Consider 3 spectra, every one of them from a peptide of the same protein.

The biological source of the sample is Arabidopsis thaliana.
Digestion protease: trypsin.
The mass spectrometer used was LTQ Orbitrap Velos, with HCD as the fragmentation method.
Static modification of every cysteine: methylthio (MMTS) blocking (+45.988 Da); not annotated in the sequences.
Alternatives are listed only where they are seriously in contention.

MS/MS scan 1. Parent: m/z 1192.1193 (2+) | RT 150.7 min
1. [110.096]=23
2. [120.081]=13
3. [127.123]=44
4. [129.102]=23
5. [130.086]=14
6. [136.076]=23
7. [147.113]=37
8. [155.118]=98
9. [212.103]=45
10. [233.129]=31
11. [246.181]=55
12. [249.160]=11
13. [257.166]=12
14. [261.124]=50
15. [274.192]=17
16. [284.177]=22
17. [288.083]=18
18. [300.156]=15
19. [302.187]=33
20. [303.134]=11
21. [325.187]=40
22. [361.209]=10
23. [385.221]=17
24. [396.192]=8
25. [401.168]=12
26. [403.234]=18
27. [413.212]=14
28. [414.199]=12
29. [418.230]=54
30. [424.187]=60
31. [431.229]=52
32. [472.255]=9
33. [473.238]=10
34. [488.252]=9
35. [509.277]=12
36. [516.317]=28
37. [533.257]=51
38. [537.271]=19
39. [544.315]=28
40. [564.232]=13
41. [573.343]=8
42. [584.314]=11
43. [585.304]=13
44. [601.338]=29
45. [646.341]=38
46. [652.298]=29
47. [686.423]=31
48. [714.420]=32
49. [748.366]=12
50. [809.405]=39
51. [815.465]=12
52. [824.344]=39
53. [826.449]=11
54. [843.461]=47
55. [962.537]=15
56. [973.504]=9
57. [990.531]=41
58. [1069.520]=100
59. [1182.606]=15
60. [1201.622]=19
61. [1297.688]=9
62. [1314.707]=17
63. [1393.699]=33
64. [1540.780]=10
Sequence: (+26)-KFELGLEFPNLPYYIDGDVK 0.85
Identified fragments: {"147.113": "y1", "246.181": "y2", "361.209": "y3", "418.230": "y4", "533.257": "y5", "646.341": "y6", "809.405": "y7", "1069.520": "y9", "1182.606": "y10", "1393.699": "y12", "1540.780": "y13", "155.118": "b1", "302.187": "b2", "431.229": "b3", "544.315": "b4", "601.338": "b5", "714.420": "b6", "843.461": "b7", "990.531": "b8", "1201.622": "b10", "1314.707": "b11", "129.102": "y1-H2O", "130.086": "y1-NH3", "284.177": "b2-H2O", "414.199": "b3-NH3", "584.314": "b5-NH3", "973.504": "b8-NH3", "1297.688": "b11-NH3", "127.123": "a1", "274.192": "a2", "403.234": "a3", "516.317": "a4", "573.343": "a5", "686.423": "a6", "815.465": "a7", "962.537": "a8", "212.103": "int. PN", "233.129": "int. PY-CO", "261.124": "int. PY", "288.083": "int. DGD", "300.156": "int. ELG", "325.187": "int. PNL", "401.168": "int. IDGD", "424.187": "int. PYY", "472.255": "int. FPNL", "488.252": "int. NLPY", "537.271": "int. LPYY", "585.304": "int. PNLPY", "652.298": "int. PYYID", "748.366": "int. PNLPYY", "120.081": "immonium F", "136.076": "immonium Y"}

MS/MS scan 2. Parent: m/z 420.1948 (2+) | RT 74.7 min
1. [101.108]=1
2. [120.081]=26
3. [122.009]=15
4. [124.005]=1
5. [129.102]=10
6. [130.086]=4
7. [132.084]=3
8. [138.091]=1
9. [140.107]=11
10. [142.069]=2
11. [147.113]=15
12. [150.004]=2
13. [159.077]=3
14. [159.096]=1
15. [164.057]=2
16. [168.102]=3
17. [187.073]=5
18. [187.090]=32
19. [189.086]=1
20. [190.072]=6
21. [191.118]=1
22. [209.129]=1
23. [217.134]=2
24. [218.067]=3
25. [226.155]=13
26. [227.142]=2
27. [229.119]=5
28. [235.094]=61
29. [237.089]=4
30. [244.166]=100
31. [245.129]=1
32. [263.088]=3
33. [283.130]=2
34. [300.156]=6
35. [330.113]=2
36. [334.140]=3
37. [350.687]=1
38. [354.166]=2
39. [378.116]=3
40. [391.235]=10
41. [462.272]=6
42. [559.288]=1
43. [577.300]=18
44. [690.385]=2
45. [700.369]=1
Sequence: CLDAFPK 0.99
Identified fragments: {"147.113": "y1", "244.166": "y2", "391.235": "y3", "462.272": "y4", "577.300": "y5", "690.385": "y6", "263.088": "b2", "378.116": "b3", "129.102": "y1-H2O", "130.086": "y1-NH3", "226.155": "y2-H2O", "227.142": "y2-NH3", "559.288": "y5-H2O", "122.009": "a1", "235.094": "a2", "159.077": "int. DA-CO", "187.073": "int. DA", "217.134": "int. FP-CO", "229.119": "int. LD", "245.129": "int. FP", "300.156": "int. LDA", "334.140": "int. DAF", "101.108": "immonium K", "120.081": "immonium F"}

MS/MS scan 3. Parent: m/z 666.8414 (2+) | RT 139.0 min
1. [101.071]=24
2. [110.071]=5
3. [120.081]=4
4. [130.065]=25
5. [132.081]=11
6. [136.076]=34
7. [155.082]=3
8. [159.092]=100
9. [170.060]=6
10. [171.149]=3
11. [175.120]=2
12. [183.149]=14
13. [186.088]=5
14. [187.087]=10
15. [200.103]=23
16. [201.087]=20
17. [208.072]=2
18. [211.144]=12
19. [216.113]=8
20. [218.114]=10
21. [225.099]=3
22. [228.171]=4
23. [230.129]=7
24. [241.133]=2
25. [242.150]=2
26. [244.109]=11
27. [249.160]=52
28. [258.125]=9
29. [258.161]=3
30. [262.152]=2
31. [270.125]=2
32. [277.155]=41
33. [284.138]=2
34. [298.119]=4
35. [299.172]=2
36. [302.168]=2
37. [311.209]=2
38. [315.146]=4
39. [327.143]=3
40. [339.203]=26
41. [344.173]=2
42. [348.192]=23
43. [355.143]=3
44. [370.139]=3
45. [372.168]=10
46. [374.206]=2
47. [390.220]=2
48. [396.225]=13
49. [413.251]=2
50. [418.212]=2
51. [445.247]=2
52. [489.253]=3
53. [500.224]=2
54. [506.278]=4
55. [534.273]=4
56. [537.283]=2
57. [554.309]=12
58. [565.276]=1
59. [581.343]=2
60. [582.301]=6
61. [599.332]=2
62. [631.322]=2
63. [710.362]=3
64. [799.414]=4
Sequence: YIAWPLQGWQA 0.98
Identified fragments: {"218.114": "y2", "799.414": "y7", "277.155": "b2", "348.192": "b3", "534.273": "b4", "631.322": "b5", "200.103": "y2-H2O", "201.087": "y2-NH3", "249.160": "a2", "506.278": "a4", "183.149": "int. PL-CO", "186.088": "int. QG", "211.144": "int. PL", "216.113": "int. GW-CO", "230.129": "int. AW-CO", "242.150": "int. LQ", "244.109": "int. GW", "258.125": "int. AW", "284.138": "int. WP", "299.172": "int. LQG", "315.146": "int. WQ", "339.203": "int. PLQ", "372.168": "int. QGW", "396.225": "int. PLQG", "500.224": "int. QGWQ", "582.301": "int. PLQGW", "710.362": "int. PLQGWQ", "101.071": "immonium Q", "136.076": "immonium Y", "159.092": "immonium W"}

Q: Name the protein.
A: Glutathione S-transferase class-mu 26 kDa isozyme (P08515, Schistosoma japonicum).

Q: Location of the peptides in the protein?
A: KFELGLEFPNLPYYIDGDVK (45-64), CLDAFPK (169-175), YIAWPLQGWQA (198-208).

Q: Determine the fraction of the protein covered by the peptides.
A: Covered residues: 38/218 (17%).